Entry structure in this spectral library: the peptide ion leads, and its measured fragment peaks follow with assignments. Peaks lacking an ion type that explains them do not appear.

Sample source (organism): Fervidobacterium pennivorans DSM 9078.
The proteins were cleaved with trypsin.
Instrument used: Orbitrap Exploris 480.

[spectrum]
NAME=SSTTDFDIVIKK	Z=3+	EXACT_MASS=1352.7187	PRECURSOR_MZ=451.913
#mass/charge,Height,Ion
120.081,7563,F immonium
129.102,10000,y1-H2O+
130.086,4170,y1-NH3+
147.076,9312,a2+
147.113,3215,y1+
161.092,1207,internal-ST-CO
171.076,1490,internal-ST-H2O
175.071,4453,b2+
175.107,2998,internal-TT-CO
185.092,1405,internal-TT-H2O
189.087,1814,internal-ST
203.102,1858,internal-TT
217.080,2437,internal-TD
235.107,1591,internal-DF-CO
242.186,2529,internal-IK
244.184,895,y4++
257.196,1097,y2-H2O+
258.109,1273,b3-H2O+
263.102,1327,internal-DF
275.207,5488,y2+
328.187,1450,internal-DIV
378.128,1403,internal-DFD
388.291,4355,y3+
479.177,978,internal-TDFD
487.359,5298,y4+
539.809,1460,y9++
600.442,2515,y5+
715.474,3264,y6+
862.539,3149,y7+
977.563,3855,y8+
1078.612,1398,y9+
Confidence: very strong, 99%